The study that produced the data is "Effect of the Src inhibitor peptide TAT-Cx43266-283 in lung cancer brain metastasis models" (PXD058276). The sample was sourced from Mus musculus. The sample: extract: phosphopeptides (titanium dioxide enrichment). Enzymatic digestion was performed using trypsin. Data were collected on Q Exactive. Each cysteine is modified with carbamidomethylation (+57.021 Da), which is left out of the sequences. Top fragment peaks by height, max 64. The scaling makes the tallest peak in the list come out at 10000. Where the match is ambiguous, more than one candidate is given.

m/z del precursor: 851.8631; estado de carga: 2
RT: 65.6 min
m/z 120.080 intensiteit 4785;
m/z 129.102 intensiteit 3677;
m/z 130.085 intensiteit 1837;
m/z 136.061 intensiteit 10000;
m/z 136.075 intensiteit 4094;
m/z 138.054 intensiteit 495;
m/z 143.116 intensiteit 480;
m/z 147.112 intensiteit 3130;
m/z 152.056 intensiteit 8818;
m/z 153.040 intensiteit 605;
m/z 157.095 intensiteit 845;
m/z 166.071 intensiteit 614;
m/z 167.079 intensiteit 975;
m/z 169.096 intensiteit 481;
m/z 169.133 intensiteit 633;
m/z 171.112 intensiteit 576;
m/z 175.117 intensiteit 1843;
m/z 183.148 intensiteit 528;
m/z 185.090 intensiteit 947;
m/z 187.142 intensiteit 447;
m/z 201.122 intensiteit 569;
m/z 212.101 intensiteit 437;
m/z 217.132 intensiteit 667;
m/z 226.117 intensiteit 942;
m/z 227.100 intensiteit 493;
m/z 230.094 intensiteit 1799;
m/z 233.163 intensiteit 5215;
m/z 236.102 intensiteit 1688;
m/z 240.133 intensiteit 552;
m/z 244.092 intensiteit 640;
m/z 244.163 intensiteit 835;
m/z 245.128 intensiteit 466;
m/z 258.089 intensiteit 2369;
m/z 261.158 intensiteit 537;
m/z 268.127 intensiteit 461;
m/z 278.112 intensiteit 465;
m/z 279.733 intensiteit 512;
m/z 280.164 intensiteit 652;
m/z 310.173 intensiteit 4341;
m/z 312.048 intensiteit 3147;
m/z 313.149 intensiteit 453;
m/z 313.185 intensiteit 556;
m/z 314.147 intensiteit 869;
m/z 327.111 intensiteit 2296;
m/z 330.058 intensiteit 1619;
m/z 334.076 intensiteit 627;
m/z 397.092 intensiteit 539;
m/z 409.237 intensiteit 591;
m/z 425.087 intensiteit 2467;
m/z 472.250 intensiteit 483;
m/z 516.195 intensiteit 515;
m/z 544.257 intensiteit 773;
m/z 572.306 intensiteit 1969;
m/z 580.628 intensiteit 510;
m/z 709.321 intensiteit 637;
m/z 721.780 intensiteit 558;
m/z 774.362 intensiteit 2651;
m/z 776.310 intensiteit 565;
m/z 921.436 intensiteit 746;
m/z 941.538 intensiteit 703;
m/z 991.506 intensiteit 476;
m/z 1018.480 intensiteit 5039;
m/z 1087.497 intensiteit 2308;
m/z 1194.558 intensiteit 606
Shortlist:
- FIPCS(ph)PFSDYVYK (firm, 99%)
Mods: phosphorylation on S5
Formula: C78H108N15O24PS
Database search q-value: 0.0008
Protein match: Dihydropyrimidinase-related protein 3 (Dpysl3, Q62188)
Residues: 468-480
Identified fragments: {"120.080": "imm(F)", "129.102": "y1-H2O", "130.085": "y1-NH3", "136.075": "imm(Y)", "147.112": "y1", "233.163": "a2", "261.158": "b2", "310.173": "y2", "409.237": "y3", "425.087": "int(PCS(ph))", "544.257": "y9-H3PO4²⁺", "572.306": "y4", "721.780": "y11²⁺", "774.362": "y6", "921.436": "y7", "1018.480": "y8", "1087.497": "y9-H3PO4"}